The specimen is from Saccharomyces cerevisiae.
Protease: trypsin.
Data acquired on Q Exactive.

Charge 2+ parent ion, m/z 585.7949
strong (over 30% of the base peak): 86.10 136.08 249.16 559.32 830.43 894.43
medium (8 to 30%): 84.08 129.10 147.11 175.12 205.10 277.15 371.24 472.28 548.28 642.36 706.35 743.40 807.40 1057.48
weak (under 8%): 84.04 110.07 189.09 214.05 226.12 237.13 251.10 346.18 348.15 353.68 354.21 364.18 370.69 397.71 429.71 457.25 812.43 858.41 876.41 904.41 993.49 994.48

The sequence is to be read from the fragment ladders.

Taking the precursor at m/z 585.7949 with its charge of 2+, we get a neutral mass of 1169.575 Da.

y-ion ladder, read starting at the C-terminus, from H2O plus a proton (19.018):
y1 175.12: +156.10 = R
y3 371.24: +196.12 = a gap (could be P + V, in either order)
y4 472.28: +101.04 = T
y5 559.32: +87.04 = S
y6 706.35: +147.03 = M(+15.99)
y7 807.40: +101.05 = T
y8 894.43: +87.03 = S
y9 1057.48: +163.05 = Y
Last y ion to whole peptide (MH+): 113.10 = L/I

Reading the b ions from the N-terminus, with a proton (1.007) as the start:
b2 277.15: +276.14 = a gap (could be L/I + Y, in either order)
b3 364.18: +87.03 = S

So far the sequence reads LYSTM[Oxidation]ST(196.12 Da)R, with masses in place of the unread parts. Read L as L or I.

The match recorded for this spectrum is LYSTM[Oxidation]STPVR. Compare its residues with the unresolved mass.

196.12 = PV (calculated 196.121)
Calculated mass 1169.575 Da; observed 1169.575 Da.

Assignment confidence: firm, 99%
Peak annotations: 86.10 [L/I immonium]; 136.08 [Y immonium]; 175.12 [y1]; 189.09 [int. ST]; 249.16 [a2]; 251.10 [int. YS]; 277.15 [b2]; 346.18 [b3-H2O]; 353.68 [y6²⁺]; 354.21 [y3-NH3]; 364.18 [b3]; 371.24 [y3]; 472.28 [y4]; 559.32 [y5]; 642.36 [y6-CH4SO]; 706.35 [y6]; 743.40 [y7-CH4SO]; 807.40 [y7]; 830.43 [y8-CH4SO]; 876.41 [y8-H2O]; 894.43 [y8]; 993.49 [y9-CH4SO]; 1057.48 [y9]